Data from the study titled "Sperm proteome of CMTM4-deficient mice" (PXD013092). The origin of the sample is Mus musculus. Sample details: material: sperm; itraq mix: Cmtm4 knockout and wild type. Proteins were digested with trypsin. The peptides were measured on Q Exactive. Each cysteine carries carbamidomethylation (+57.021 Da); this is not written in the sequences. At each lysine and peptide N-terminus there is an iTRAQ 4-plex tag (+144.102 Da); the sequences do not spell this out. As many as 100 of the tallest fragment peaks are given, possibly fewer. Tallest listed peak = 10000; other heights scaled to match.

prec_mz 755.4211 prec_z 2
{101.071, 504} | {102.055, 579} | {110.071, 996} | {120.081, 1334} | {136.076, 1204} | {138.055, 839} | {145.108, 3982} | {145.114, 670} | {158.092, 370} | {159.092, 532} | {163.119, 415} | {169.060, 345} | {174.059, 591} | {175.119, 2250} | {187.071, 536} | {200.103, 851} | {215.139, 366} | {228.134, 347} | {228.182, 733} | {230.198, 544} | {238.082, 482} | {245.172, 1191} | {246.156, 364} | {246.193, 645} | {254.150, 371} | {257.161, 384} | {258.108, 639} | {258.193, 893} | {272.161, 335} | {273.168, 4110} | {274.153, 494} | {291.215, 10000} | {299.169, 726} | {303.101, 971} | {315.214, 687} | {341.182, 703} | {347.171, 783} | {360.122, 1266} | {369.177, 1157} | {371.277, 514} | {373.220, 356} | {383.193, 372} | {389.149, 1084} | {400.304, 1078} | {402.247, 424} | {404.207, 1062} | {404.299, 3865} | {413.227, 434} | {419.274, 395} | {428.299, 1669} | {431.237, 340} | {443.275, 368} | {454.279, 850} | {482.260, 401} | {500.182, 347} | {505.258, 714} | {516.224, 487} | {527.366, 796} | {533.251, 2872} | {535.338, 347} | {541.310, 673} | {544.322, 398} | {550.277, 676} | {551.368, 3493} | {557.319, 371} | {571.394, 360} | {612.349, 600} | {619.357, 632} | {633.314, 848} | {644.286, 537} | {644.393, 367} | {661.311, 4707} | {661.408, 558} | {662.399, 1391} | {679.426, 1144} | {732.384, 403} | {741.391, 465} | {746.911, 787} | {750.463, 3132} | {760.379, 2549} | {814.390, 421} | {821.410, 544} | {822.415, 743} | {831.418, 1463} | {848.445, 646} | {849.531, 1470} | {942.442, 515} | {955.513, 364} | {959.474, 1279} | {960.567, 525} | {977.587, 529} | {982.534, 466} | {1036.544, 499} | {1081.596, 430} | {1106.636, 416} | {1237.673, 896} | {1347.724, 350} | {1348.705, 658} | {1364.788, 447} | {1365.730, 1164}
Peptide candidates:
* QMEQVAQFLK [near certain]
Formula: C62[13C]6H112N16[15N]2O18S
Mass error: +0.8 ppm
Share of listed intensity explained: 61%
Source protein: Transgelin (Tagln, P37804)
Residues: 90-99
Organism: Mus musculus
Residues the ladder does not order: none
Fragment matches: 101.071: Q immonium; 102.055: E immonium; 120.081: F immonium; 145.108: intact tag; 200.103: int(AQ); 228.134: int(QV); 245.172: a_1; 258.108: int(EQ); 273.168: b_1; 291.215: y_1; 299.169: int(QVA); 347.171: int(AQF); 389.149: int(MEQ); 404.207: b_2; 404.299: y_2; 505.258: a_3; 516.224: b_3-17; 533.251: b_3; 551.368: y_3; 633.314: a_4; 644.286: b_4-17; 661.311: b_4; 662.399: y_4-17; 679.426: y_4; 732.384: a_5; 746.911: precursor-17(2+); 750.463: y_5; 760.379: b_5; 814.390: b_6-17; 831.418: b_6; 849.531: y_6; 942.442: b_7-17; 959.474: b_7; 960.567: y_7-17; 977.587: y_7; 1106.636: y_8; 1237.673: y_9